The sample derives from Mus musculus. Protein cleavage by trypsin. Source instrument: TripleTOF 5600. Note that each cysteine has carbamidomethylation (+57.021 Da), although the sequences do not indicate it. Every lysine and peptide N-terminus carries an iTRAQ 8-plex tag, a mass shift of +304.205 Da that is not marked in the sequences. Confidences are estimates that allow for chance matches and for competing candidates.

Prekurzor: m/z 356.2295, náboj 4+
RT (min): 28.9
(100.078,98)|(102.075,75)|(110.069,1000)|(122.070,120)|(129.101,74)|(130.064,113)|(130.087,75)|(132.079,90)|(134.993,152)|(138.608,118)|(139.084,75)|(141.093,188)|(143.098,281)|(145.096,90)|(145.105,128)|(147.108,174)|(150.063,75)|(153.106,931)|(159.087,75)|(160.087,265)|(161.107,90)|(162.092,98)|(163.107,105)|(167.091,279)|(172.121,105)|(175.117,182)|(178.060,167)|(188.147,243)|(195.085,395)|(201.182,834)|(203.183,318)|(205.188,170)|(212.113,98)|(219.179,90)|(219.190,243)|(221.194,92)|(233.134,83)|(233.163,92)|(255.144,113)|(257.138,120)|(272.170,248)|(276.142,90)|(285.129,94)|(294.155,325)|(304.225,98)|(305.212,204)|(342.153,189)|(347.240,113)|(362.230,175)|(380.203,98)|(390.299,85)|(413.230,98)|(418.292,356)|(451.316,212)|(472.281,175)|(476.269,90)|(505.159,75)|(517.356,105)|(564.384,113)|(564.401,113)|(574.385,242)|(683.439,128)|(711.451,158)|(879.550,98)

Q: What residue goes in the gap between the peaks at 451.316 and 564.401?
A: The peaks are 113.085 apart, matching leucine or isoleucine (L/I) with residue mass 113.084.

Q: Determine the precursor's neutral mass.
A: The neutral mass is 1420.889 Da, from (m/z − 1.00728) × 4.

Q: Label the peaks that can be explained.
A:
451.316,y1
564.401,y2
418.292,b1
517.356,b2
574.385,b3
711.451,b4
390.299,a1
110.069,Imm-H
305.212,whole tag

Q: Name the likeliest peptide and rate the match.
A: LVGHFIK (confident)

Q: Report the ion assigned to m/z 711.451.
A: m/z 711.451 = b4; the first 4 residues (LVGH), charge 1+.